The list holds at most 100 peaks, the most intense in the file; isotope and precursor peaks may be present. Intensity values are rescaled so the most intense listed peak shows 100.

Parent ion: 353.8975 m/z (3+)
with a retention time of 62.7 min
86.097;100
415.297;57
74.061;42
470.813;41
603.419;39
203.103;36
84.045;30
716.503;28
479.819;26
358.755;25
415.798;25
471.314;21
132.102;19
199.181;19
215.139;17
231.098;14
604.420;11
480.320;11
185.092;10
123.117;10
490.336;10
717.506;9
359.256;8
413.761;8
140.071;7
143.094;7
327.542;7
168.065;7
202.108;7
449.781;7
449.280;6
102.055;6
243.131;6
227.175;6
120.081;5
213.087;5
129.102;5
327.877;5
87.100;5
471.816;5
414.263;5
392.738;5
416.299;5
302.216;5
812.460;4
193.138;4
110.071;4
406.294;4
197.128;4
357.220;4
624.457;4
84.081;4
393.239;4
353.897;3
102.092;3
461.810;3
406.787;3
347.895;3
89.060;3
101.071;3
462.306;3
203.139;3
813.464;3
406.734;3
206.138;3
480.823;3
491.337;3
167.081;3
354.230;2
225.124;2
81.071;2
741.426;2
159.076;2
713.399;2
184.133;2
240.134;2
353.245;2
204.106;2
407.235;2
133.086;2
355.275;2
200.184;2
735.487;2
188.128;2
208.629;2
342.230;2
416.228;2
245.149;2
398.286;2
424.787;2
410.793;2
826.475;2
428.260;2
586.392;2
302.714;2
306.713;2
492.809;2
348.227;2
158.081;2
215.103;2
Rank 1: TEILIFIIV-[-0.9840]
P(correct): 30%
Other contenders: LLLLFTGVAI, 10%; ILLLFASVAL, 5%; something else, 55%
The evidence is split between these peptides.
Measured neutral mass: 1058.671 Da
What each peak is (top candidate): y4 = 490.34 | y5 = 603.42 | y6 = 716.50 | b2 = 231.10 | b2-H2O = 213.09 | a1 = 74.06 | a2 = 203.10 | prec-H2O+++ = 347.90 | prec+++ = 353.90 | Imm-E-H2O = 84.05 | Imm-L/I = 86.10 | Imm-E = 102.06 | Imm-F = 120.08 | Imm-L/I M+1 = 87.10 | a2 M+1 = 204.11 | prec-H2O+++ M+1 = 348.23 | prec+++ M+1 = 354.23 | y4 M+1 = 491.34 | y5 M+1 = 604.42 | y6 M+1 = 717.51

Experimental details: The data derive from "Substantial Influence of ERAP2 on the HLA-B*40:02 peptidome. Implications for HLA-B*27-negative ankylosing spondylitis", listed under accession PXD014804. In terms of species, the sample is from Homo sapiens. The study asks how the aminopeptidase ERAP2 shapes the peptide repertoire presented by HLA-B*40:02, an MHC class I allele linked to ankylosing spondylitis. HLA-B*40:02-bound peptides from wild-type and CRISPR ERAP2-knockout C1R-B*40:02 transfectant cells were compared by label-free quantitative LC-MS/MS, with three independent preparations per cell line. Experimental condition: strain: HMy2.C1R transfected with HLA-B*40:02; material: B lymphoblastoid cells; extract: HLA class I-bound peptides (W6/32 immunoaffinity, acid elution). The peptides under study were measured in the absence of a protease digestion step. Instrument: Q Exactive, HCD.